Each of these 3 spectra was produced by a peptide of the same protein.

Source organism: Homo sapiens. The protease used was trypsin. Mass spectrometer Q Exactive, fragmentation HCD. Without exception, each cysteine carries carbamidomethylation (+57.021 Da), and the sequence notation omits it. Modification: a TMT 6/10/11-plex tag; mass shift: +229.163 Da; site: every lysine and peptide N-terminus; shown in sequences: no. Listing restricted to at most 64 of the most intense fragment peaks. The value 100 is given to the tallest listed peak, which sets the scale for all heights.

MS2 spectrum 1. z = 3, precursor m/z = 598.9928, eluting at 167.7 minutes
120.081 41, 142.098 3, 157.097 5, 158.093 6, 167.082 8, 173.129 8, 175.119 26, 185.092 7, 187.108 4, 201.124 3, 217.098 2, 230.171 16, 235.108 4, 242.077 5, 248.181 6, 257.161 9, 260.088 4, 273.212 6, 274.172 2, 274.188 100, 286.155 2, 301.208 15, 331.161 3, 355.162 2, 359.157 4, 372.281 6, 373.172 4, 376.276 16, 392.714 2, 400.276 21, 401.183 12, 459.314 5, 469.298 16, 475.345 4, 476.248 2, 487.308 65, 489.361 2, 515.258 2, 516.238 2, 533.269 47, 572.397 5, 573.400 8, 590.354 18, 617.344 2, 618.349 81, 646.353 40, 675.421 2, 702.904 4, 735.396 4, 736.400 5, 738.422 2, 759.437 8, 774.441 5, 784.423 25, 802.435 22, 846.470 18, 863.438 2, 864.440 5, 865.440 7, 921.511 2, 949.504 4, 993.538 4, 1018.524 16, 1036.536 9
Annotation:
y1+: 175.119
y2+: 274.188
y4+: 476.248
y5+: 533.269
y6+: 646.353
y7+: 759.437
y8+: 846.470
y9+: 993.538
b1+: 301.208
b2+: 400.276
b3+: 487.308
b4+: 618.349
b6+: 802.435
b7+: 949.504
b8+: 1036.536
y1-NH3+: 158.093
y2-NH3+: 257.161
y5-H2O+: 515.258
y5-NH3+: 516.238
b3-H2O+: 469.298
b6-H2O+: 784.423
b8-H2O+: 1018.524
a1+: 273.212
a2+: 372.281
a3+: 459.314
a4+: 590.354
a6+: 774.441
a7+: 921.511
internal PS-CO: 157.097
internal PS-H2O: 167.082
internal SI-CO: 173.129
internal PS: 185.092
internal VS: 187.108
internal SI: 201.124
internal SF-H2O: 217.098
internal SF: 235.108
internal GSD-H2O: 242.077
internal GSD: 260.088
internal GSDV: 359.157
internal LGSD: 373.172
Imm-F: 120.081
cleaved tag: 230.171
Leading candidate: AVSMPSFSILGSDVR
Confidence: high

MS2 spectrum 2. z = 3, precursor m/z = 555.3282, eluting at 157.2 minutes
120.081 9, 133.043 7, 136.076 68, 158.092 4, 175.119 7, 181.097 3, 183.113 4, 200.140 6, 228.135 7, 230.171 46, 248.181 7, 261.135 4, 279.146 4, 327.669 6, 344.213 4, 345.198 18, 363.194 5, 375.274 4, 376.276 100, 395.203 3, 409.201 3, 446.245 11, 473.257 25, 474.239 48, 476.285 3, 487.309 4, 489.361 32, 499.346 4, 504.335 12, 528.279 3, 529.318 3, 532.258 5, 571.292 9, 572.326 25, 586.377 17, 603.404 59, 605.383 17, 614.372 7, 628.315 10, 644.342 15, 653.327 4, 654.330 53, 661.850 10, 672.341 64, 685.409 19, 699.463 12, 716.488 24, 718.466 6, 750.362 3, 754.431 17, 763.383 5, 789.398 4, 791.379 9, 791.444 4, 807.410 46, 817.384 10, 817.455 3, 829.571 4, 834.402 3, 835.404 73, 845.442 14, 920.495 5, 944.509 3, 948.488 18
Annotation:
y1+: 376.276
y2+: 489.361
y3+: 603.404
y4+: 716.488
y5+: 829.571
b1+: 345.198
b2+: 474.239
b3+: 571.292
b4+: 672.341
b5+: 835.404
b6+: 948.488
y3-NH3+: 586.377
y4-NH3+: 699.463
b4-H2O+: 654.330
a2+: 446.245
a4+: 644.342
a5+: 807.410
a6+: 920.495
internal LN-CO: 200.140
internal LN: 228.135
Imm-Y: 136.076
cleaved tag: 230.171
Leading candidate: DEPTYILNIK
Confidence: high

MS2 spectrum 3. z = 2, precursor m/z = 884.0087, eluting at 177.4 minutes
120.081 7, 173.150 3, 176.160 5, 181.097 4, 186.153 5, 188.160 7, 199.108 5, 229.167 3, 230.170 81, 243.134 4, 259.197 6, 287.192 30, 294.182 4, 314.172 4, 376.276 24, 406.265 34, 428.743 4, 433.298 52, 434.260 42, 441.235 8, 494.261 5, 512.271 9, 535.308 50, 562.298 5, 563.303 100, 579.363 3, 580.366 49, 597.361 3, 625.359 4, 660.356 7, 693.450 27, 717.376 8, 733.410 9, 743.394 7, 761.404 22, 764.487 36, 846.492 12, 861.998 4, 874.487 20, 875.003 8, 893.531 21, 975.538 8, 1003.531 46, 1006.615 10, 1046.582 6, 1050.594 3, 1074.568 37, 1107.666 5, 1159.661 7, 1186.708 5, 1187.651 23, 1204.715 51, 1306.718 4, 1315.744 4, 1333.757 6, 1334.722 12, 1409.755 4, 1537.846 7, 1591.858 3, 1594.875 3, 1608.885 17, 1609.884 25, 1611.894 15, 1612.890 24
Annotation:
y1+: 376.276
y2+: 433.298
y3+: 580.366
y4+: 693.450
y5+: 764.487
y6+: 893.531
y7+: 1006.615
y8+: 1107.666
y9+: 1204.715
y10+: 1333.757
b1+: 287.192
b2+: 434.260
b3+: 563.303
b4+: 660.356
b5+: 761.404
b6+: 874.487
b7+: 1003.531
b8+: 1074.568
b9+: 1187.651
b10+: 1334.722
y9-H2O+: 1186.708
y10-H2O+: 1315.744
b5-H2O+: 743.394
a1+: 259.197
a2+: 406.265
a3+: 535.308
a5+: 733.410
a6+: 846.492
a7+: 975.538
a9+: 1159.661
a10+: 1306.718
precursor-H2O++: 875.003
internal PT-H2O: 181.097
internal PT: 199.108
internal LE: 243.134
internal LEA: 314.172
internal EPTL: 441.235
internal PTLEA: 512.271
internal PTLEAL: 625.359
Imm-F: 120.081
cleaved tag: 230.170
Leading candidate: GFEPTLEALFGK
Confidence: high

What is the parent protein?
Apolipoprotein B-100 (APOB, P04114).